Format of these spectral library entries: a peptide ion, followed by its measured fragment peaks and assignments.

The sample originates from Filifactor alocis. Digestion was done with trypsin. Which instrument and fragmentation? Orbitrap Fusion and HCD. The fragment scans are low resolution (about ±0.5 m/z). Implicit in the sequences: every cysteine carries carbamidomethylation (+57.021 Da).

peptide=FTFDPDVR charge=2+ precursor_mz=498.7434
(147.05, 0.06);
(156.98, 0.03);
(159.00, 0.04);
(173.02, 0.04);
(175.08, 0.11) "y_1";
(175.99, 0.41);
(185.20, 0.05);
(186.03, 0.11);
(187.12, 0.04);
(201.04, 0.06);
(203.13, 0.07);
(213.13, 0.07);
(221.06, 0.58) "a_2";
(222.00, 0.04);
(231.02, 0.08) "b_2-H2O";
(233.16, 0.45);
(234.18, 0.13);
(234.99, 0.07);
(243.64, 0.07);
(247.13, 0.05);
(249.07, 0.24) "b_2";
(261.09, 0.24);
(262.99, 0.08);
(267.27, 0.03);
(274.13, 0.78) "y_2";
(275.20, 0.14);
(291.11, 0.23);
(295.10, 0.06);
(298.33, 0.04);
(312.09, 0.04);
(318.07, 0.03);
(327.19, 0.03);
(345.13, 0.05);
(348.23, 0.04);
(355.05, 0.08);
(358.32, 0.03);
(364.15, 0.04);
(365.17, 0.05);
(369.13, 0.04);
(374.54, 0.05);
(376.96, 0.05);
(378.29, 0.08) "b_3-H2O";
(380.95, 0.05);
(382.00, 0.03);
(385.12, 0.05);
(389.62, 0.05);
(401.49, 0.04);
(402.42, 0.04);
(408.27, 0.04);
(409.35, 0.08);
(416.61, 0.04);
(419.44, 0.04);
(420.26, 0.10);
(422.42, 0.04);
(426.09, 0.03);
(432.75, 0.05);
(435.19, 0.05);
(444.90, 0.05);
(446.30, 0.04);
(447.12, 0.03);
(462.42, 0.06);
(464.21, 0.05);
(467.31, 0.03);
(469.21, 0.05) "y_4-NH3";
(470.27, 0.03);
(470.93, 0.04);
(472.95, 0.04);
(479.03, 0.04);
(479.82, 0.04);
(480.96, 0.07);
(486.33, 1.00) "y_4";
(487.25, 0.15) "y_4 13C";
(491.21, 0.20);
(505.30, 0.07);
(511.14, 0.06) "b_4";
(515.43, 0.07);
(517.96, 0.04);
(525.99, 0.03);
(531.08, 0.04);
(550.63, 0.06);
(558.09, 0.07);
(588.04, 0.04);
(590.25, 0.22) "b_5-H2O";
(592.98, 0.04);
(601.27, 0.15) "y_5";
(627.14, 0.03);
(635.13, 0.04);
(652.43, 0.12);
(688.41, 0.04);
(718.51, 0.05);
(719.37, 0.05);
(720.11, 0.04);
(726.06, 0.04);
(737.34, 0.73);
(748.24, 0.39) "y_6";
(749.19, 0.15) "y_6 13C";
(755.26, 0.04);
(849.39, 0.21) "y_7";
(859.31, 0.04);
(884.39, 0.15)
Probability: 99%

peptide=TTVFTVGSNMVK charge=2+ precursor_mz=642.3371
(147.10, 0.10) "y_1";
(156.97, 0.11);
(168.98, 0.15);
(175.01, 0.17) "a_2";
(185.09, 0.54) "b_2-H2O";
(185.93, 0.05);
(186.99, 0.07);
(199.37, 0.05);
(200.22, 0.05);
(201.19, 0.07);
(203.19, 0.37) "b_2";
(213.13, 0.09);
(219.16, 0.15);
(233.33, 0.06);
(235.01, 0.06);
(242.95, 0.10);
(246.14, 0.10) "y_2";
(247.12, 0.10);
(248.99, 0.09);
(250.10, 0.06);
(259.16, 0.07);
(284.12, 0.70) "b_3-H2O";
(285.19, 0.16);
(302.15, 0.10) "b_3";
(332.27, 0.07);
(339.14, 0.08);
(348.23, 0.08);
(377.21, 0.07) "y_3";
(381.26, 0.07);
(390.07, 0.08);
(391.06, 0.08);
(392.66, 0.07);
(396.27, 0.35);
(415.39, 0.06);
(417.32, 0.06);
(421.21, 0.06) "a_4";
(429.61, 0.09);
(442.13, 0.07);
(444.08, 0.07);
(459.12, 0.11);
(460.24, 0.06);
(461.25, 0.06);
(466.09, 0.12);
(471.83, 0.08);
(473.21, 0.08) "y_4-H2O";
(477.47, 0.09);
(478.42, 0.06);
(482.51, 0.06);
(488.46, 0.10);
(491.10, 0.06) "y_4";
(499.09, 0.11);
(528.09, 0.06);
(532.40, 0.09);
(533.15, 0.05);
(538.60, 0.08);
(561.70, 0.05);
(563.25, 0.06);
(578.41, 0.06);
(590.21, 0.07);
(593.40, 0.13);
(594.21, 0.06);
(606.22, 0.07);
(611.64, 0.08);
(618.37, 0.12);
(624.56, 0.07);
(631.34, 0.06) "b_6-H2O";
(633.93, 0.05);
(635.31, 0.50) "y_6";
(636.18, 0.13) "y_6 13C";
(651.05, 0.05);
(666.54, 0.05);
(667.30, 0.11);
(668.19, 0.06);
(689.83, 0.09);
(690.97, 0.08);
(695.34, 0.06);
(698.97, 0.29);
(699.68, 0.07);
(703.06, 0.06);
(715.64, 0.08);
(716.40, 0.06);
(717.42, 0.05);
(734.30, 0.50) "y_7";
(735.19, 0.12) "y_7 13C";
(745.08, 0.10);
(747.06, 0.07);
(747.67, 0.07);
(748.65, 0.09);
(772.86, 0.06);
(817.49, 0.05);
(835.32, 1.00) "y_8";
(836.30, 0.28) "y_8 13C";
(858.39, 0.11);
(859.42, 0.07);
(964.44, 0.09) "y_9-H2O";
(971.44, 0.09);
(982.34, 0.68) "y_9";
(983.38, 0.28) "y_9 13C";
(1081.41, 0.26) "y_10";
(1082.45, 0.17) "y_10 13C"
Probability: 99%

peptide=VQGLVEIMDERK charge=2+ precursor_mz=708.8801
(147.08, 0.06) "y_1";
(169.10, 0.06);
(187.07, 0.10);
(189.06, 0.14);
(211.12, 0.20) "b_2-NH3";
(217.07, 0.07);
(228.12, 0.49) "b_2";
(229.01, 0.07);
(270.14, 0.06);
(285.14, 0.42) "b_3";
(286.07, 0.07);
(299.19, 0.08);
(303.15, 0.08) "y_2";
(353.25, 0.10);
(370.25, 0.21) "a_4";
(381.29, 0.12);
(384.49, 0.07);
(398.21, 0.22) "b_4";
(399.10, 0.08) "b_4 13C";
(418.49, 0.06);
(426.84, 0.06);
(432.20, 0.28) "y_3";
(433.33, 0.08) "y_3 13C";
(438.48, 0.09);
(451.56, 0.06);
(462.38, 0.06);
(469.30, 0.12) "a_5";
(470.85, 0.07);
(472.82, 0.23);
(473.61, 0.10);
(478.23, 0.09);
(492.91, 0.07);
(493.70, 0.08);
(495.02, 0.11);
(496.39, 0.13);
(497.48, 0.17);
(499.69, 0.09);
(505.77, 0.08);
(508.56, 0.07);
(510.65, 0.13);
(511.78, 0.14);
(523.01, 0.08);
(530.81, 0.09);
(532.37, 0.06);
(537.23, 0.06);
(547.57, 0.16);
(551.65, 0.06);
(559.88, 0.06);
(564.27, 0.08);
(566.41, 0.15);
(567.42, 0.07);
(573.25, 0.06);
(576.89, 0.39);
(577.53, 0.17);
(581.61, 0.08);
(586.99, 0.06);
(593.78, 0.09);
(595.23, 0.25) "y_10++";
(595.86, 0.06);
(610.57, 0.15);
(611.81, 0.06);
(617.06, 0.06);
(621.11, 0.34);
(621.74, 0.16);
(624.03, 0.09);
(636.74, 0.18);
(640.37, 0.06);
(641.49, 0.07);
(643.23, 0.14);
(650.51, 0.29);
(651.32, 0.14);
(653.46, 0.06);
(659.54, 0.25) "y_11++";
(674.16, 0.14);
(674.86, 0.08);
(678.25, 0.33) "y_5";
(685.70, 0.06);
(691.62, 0.38);
(692.82, 0.08);
(700.34, 0.10);
(718.27, 0.06);
(735.16, 0.08);
(770.92, 0.09);
(773.35, 0.10) "y_6-H2O";
(791.26, 0.33) "y_6";
(792.23, 0.14) "y_6 13C";
(875.33, 0.06);
(920.38, 0.87) "y_7";
(921.40, 0.34) "y_7 13C";
(934.23, 0.16);
(948.46, 0.06);
(995.01, 0.11);
(996.18, 0.07);
(1019.39, 0.66) "y_8";
(1020.40, 0.23) "y_8 13C";
(1076.62, 0.10);
(1132.42, 0.09) "y_9";
(1133.40, 0.07) "y_9 13C";
(1189.44, 1.00) "y_10";
(1190.44, 0.55) "y_10 13C"
Probability: 99%

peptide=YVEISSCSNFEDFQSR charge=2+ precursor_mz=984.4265
(162.10, 0.05);
(168.08, 0.08);
(174.99, 0.08) "y_1";
(196.93, 0.07);
(214.06, 0.07);
(215.11, 0.19);
(229.13, 0.10);
(235.12, 0.75) "a_2";
(243.14, 0.07);
(256.16, 0.08);
(262.04, 0.30) "y_2";
(262.99, 0.62) "b_2";
(269.13, 0.07);
(274.01, 0.07);
(292.19, 0.10);
(312.14, 0.12);
(317.17, 0.05);
(342.20, 0.09);
(359.28, 0.06);
(364.11, 0.10) "a_3";
(390.21, 0.17) "y_3";
(392.05, 0.96) "b_3";
(393.17, 0.07) "b_3 13C";
(417.07, 0.08);
(430.07, 0.06);
(461.31, 0.06);
(472.32, 0.06);
(474.22, 0.18);
(477.22, 0.08) "a_4";
(505.15, 0.13) "b_4";
(537.33, 0.28) "y_4";
(538.45, 0.10) "y_4 13C";
(548.28, 0.07);
(571.35, 0.08);
(577.27, 0.06);
(586.30, 0.06);
(592.33, 0.10) "b_5";
(605.40, 0.07);
(607.75, 0.06);
(626.22, 0.06);
(652.24, 0.37) "y_5";
(653.22, 0.08) "y_5 13C";
(674.37, 0.07);
(690.39, 0.05);
(691.11, 0.06);
(701.16, 0.06);
(702.06, 0.06);
(704.26, 0.07);
(715.02, 0.05);
(716.01, 0.07);
(726.60, 0.08);
(734.18, 0.06);
(751.05, 0.06);
(771.80, 0.12);
(777.38, 0.07);
(781.32, 0.28) "y_6";
(782.38, 0.10) "y_6 13C";
(789.33, 0.11);
(803.44, 0.08);
(805.93, 0.07);
(814.36, 0.12);
(837.24, 0.08);
(841.27, 0.06);
(845.60, 0.06);
(857.66, 0.06);
(874.50, 0.06);
(928.33, 0.25) "y_7";
(931.42, 0.13);
(934.32, 0.06);
(953.66, 0.06);
(967.39, 0.06);
(970.36, 0.15);
(975.31, 0.09) "precursor-H2O++";
(976.22, 0.07);
(998.53, 0.06);
(1042.33, 0.12) "y_8";
(1043.45, 0.07) "y_8 13C";
(1101.59, 0.06);
(1119.37, 0.05);
(1129.36, 0.43) "y_9";
(1130.46, 0.32) "y_9 13C";
(1289.33, 0.38) "y_10";
(1290.45, 0.12) "y_10 13C";
(1352.69, 0.06);
(1376.37, 0.71) "y_11";
(1377.43, 0.33) "y_11 13C";
(1380.71, 0.13);
(1414.28, 0.07);
(1427.48, 0.05);
(1445.49, 0.08) "y_12-H2O";
(1446.44, 0.12) "y_12-NH3";
(1463.41, 1.00) "y_12";
(1464.42, 0.74) "y_12 13C";
(1465.37, 0.13);
(1494.69, 0.08);
(1495.66, 0.07);
(1576.57, 0.26) "y_13";
(1577.42, 0.19) "y_13 13C";
(1705.44, 0.08) "y_14";
(1706.69, 0.15) "b_14"
Probability: 99%